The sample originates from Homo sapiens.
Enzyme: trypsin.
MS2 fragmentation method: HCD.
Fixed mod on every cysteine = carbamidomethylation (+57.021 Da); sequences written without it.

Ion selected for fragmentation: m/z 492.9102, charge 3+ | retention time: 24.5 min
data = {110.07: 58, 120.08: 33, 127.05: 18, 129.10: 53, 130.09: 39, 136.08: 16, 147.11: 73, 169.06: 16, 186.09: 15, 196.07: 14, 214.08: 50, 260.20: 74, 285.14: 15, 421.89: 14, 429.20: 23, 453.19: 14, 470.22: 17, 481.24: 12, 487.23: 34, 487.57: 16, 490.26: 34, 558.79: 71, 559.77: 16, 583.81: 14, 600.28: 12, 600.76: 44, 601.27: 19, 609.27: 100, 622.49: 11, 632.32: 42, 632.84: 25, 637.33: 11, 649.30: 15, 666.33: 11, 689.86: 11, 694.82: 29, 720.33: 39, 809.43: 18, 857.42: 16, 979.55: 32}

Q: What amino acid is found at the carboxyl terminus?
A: K (lysine).

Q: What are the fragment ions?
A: 147.11 y1 +K; 260.20 y2 +L; 490.26 y8^2; 558.79 y9^2 +H; 632.32 y10^2 +F; 214.08 b2 +[+42.0106]-GN; 609.27 b10^2; 129.10 y1-H2O; 130.09 y1-NH3; 196.07 b2-H2O; 600.76 b10-NH3^2; 186.09 a2; 487.23 precursor-NH3^3; 285.14 internal FH; 110.07 imm H; 120.08 imm F; 136.08 imm Y

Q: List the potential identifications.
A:
1. [+42.0106]-GNFHAVYRDDLK, probability 0.99

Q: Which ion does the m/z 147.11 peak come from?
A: Peak m/z 147.11 -> y1: the last residue (K), charge 1+.

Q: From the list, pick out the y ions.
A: y1, y2, y8, y9 and y10.

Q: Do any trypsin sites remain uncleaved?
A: Cleavage did not occur after R8; the total is 1.

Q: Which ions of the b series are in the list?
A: b2 and b10.